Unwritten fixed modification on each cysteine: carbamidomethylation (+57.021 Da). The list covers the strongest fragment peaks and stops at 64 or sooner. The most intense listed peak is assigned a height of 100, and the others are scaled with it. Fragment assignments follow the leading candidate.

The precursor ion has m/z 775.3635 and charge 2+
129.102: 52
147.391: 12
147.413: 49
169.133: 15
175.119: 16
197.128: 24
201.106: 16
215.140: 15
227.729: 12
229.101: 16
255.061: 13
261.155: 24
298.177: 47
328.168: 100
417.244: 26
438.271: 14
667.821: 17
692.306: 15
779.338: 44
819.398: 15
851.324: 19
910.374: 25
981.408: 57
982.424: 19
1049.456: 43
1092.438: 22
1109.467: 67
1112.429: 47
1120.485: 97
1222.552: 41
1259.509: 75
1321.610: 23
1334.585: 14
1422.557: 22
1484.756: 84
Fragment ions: y2 +NK 261.155, y4 +GV 417.244, y6 +CD 692.306, y7 +S 779.338, y8 +M 910.374, y9 +A 981.408, y10 +Q 1109.467, y11 +I 1222.552, y12 +V 1321.610, b2 +MP 229.101, b3 +V 328.168, y1-H2O 129.102, y10-NH3 1092.438, a2 201.106, internal PVIQ 438.271
Top hit: MPVIQAMSCDGVNK
How sure: 99%
Modified residues: only the fixed ones; Error: +1.7 ppm; Cleavages seen: 9 of 13; Observed mass: 1548.712 Da; Order not fixed by the main ion series: M1-P2, C9-D10, G11-V12, N13-K14

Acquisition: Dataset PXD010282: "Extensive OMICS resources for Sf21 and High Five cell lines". The study covers Spodoptera frugiperda and Trichoplusia ni. Conditions of this sample: strain: High Five; material: cells; extract: tryptic peptides, high pH reversed-phase prefractionated; method: MaxQuant Andromeda peak list, HCD FTMS. The proteins were cleaved with trypsin. Peaks come from MaxQuant's processed lists, in which most multiply charged fragments are given as 1+.